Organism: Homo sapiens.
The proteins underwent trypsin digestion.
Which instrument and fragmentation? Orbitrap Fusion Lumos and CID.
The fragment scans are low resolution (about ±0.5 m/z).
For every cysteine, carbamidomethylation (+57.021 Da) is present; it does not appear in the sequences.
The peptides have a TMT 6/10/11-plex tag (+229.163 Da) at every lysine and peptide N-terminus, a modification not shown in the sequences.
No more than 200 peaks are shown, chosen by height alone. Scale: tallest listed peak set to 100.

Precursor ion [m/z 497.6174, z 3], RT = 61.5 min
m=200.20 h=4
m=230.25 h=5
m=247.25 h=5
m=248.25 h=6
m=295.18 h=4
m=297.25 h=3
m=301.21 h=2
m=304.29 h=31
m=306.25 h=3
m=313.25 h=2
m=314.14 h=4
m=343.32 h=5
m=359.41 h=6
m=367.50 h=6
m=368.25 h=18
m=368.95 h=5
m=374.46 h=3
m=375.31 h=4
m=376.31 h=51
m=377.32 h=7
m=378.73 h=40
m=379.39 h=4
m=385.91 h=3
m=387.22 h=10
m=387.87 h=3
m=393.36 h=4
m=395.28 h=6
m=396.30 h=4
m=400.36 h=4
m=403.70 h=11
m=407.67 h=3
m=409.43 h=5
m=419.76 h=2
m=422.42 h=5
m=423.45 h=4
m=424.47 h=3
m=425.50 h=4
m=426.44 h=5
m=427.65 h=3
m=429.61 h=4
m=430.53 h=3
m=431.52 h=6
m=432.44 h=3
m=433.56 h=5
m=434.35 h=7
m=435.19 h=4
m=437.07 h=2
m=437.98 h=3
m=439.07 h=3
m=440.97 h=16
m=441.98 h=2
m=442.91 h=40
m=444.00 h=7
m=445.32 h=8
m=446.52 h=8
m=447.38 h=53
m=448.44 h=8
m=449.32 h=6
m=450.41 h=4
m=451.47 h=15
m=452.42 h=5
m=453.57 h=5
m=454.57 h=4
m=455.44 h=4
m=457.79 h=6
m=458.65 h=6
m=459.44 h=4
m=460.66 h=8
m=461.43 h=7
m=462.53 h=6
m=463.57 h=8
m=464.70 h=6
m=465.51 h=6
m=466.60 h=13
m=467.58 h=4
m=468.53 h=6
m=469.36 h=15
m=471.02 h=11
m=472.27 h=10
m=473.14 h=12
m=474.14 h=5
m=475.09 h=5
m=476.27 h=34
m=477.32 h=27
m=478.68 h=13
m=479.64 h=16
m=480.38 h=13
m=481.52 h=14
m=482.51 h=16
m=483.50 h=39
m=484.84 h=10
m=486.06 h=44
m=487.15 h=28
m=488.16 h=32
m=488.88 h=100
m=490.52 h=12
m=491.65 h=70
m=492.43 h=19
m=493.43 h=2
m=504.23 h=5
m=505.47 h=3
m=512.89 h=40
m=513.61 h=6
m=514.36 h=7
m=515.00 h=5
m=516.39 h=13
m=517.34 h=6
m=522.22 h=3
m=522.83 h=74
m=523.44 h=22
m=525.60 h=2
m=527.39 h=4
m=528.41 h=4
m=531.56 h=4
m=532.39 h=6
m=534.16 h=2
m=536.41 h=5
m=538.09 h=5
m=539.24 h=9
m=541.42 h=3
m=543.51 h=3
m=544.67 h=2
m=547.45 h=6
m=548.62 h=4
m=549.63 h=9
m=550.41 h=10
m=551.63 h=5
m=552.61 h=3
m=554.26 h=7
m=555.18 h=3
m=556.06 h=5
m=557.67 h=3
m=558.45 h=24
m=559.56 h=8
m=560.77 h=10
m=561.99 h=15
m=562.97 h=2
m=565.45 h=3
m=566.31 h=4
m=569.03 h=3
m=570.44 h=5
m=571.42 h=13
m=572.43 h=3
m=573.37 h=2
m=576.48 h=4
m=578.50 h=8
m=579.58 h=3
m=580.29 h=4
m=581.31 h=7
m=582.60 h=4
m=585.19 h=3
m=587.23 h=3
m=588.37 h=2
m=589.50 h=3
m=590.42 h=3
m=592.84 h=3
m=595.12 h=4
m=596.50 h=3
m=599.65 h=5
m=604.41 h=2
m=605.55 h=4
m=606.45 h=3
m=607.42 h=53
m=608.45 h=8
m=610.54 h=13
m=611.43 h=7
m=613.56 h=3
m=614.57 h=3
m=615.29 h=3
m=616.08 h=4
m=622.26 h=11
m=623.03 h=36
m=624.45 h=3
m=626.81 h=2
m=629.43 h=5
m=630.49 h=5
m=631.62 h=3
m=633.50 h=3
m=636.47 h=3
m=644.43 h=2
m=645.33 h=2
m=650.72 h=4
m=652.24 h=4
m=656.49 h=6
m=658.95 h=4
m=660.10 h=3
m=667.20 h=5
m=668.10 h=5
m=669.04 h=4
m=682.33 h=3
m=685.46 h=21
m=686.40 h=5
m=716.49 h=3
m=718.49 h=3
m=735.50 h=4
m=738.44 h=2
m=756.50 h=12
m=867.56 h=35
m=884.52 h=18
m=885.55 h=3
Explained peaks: 304.29 (y3 2+), 368.25 (y4 2+), 376.31 (y1), 377.32 (y1 13C), 378.73 (b5 2+), 403.70 (y5 2+), 442.91 (b6 2+), 447.38 (y2), 448.44 (y2 13C), 472.27 (b2), 491.65 (p-H2O 3+), 522.83 (b7 2+), 571.42 (b3), 572.43 (b3 13C), 607.42 (y3), 608.45 (y3 13C), 685.46 (b4), 686.40 (b4 13C), 756.50 (b5), 884.52 (b6), 885.55 (b6 13C)
Proposed sequence: ELVNAQCAK - 99%
Formula: C58[13C]8H113N15[15N]2O19S; Precursor mass error: -1.7 ppm; Intensity explained: 29%; Bonds covered: 7 of 8; Protein: Mediator of RNA polymerase II transcription subunit 31 (MED31, Q9Y3C7); Organism: Homo sapiens; Observed mass: 1489.830 Da